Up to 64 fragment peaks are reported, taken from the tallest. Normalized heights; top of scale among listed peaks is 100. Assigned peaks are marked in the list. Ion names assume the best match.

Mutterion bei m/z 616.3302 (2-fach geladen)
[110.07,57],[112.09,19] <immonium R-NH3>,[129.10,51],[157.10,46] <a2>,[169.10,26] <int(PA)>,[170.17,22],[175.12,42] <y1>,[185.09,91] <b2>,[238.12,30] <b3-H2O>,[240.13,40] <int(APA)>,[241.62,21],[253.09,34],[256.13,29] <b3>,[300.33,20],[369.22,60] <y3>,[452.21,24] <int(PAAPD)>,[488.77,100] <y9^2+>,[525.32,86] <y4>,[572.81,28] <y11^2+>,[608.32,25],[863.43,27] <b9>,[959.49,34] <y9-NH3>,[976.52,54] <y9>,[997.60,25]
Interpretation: SPAPAAPDRPPR
Certainty: high
Mods: none
Formula: C53H86N18O16
Mass error: -0.9 ppm
Explained intensity: 74%
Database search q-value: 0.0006
Organism: Canis lupus
Measured neutral mass: 1230.646 Da
Residues the ladder does not order: P4-D8

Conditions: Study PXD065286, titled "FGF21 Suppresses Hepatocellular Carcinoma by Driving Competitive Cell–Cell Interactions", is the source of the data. organism=Canis lupus familiaris. Cleavage enzyme: trypsin. The instrument used was Q Exactive.